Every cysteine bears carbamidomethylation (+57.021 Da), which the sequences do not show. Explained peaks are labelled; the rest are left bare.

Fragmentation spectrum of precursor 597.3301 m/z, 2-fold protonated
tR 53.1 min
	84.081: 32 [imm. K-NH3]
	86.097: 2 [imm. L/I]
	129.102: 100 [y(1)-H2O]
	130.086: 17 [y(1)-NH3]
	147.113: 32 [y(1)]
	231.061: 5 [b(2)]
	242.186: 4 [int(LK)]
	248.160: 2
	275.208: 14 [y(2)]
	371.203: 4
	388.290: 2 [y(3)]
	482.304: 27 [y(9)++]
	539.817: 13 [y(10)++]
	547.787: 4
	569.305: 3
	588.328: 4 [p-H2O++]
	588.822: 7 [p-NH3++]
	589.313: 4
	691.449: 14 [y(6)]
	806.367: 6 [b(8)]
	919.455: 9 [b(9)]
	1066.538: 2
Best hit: DDSGKGFVLKK, confident, 99%
PTMs: none
Theoretical neutral mass: 1192.6452 Da
Error: +0.4 ppm
Bond coverage: 6 of 10
Protein's organism: Pseudomonas putida

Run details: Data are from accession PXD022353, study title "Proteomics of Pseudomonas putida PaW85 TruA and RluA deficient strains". Species: Pseudomonas putida KT2440. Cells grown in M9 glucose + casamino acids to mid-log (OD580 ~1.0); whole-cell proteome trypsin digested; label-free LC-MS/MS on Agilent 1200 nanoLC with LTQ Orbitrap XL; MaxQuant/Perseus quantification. Sample details: strain: PaW85 (KT2440 isogenic); material: whole cells; genotype: truA deletion; medium: M9 glucose + casamino acids; time: mid-log phase. Enzymatic digestion was performed using trypsin. Acquired on LTQ Orbitrap XL.